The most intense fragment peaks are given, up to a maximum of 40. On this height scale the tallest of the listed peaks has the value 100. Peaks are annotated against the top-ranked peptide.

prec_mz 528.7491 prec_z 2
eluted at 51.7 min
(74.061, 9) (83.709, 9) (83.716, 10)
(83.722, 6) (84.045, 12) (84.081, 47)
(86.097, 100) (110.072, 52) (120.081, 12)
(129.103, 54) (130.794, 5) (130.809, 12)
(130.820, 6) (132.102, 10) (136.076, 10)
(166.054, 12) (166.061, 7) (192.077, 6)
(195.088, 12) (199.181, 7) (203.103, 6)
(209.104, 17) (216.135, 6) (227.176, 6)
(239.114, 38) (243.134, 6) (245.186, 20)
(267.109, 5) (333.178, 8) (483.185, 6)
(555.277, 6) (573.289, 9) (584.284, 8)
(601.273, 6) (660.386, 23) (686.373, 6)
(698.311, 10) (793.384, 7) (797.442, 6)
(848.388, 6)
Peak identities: 86.10 (imm L/I); 110.07 (imm H); 120.08 (imm F); 166.05 (y1); 209.10 (b2); 584.28 (b5); 848.39 (y7)
Assignment: AHDLFHAVM[Oxidation]
Reliability: very low, 35%
Measured neutral mass: 1055.484 Da

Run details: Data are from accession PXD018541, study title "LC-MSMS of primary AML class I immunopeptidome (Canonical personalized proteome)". Taxonomy: Homo sapiens. Sample conditions: material: leukemic blasts; clinical group: acute myeloid leukemia; extract: MHC class I peptides. Note that the peptides were measured with no protease digestion. Spectra were acquired on Q Exactive HF.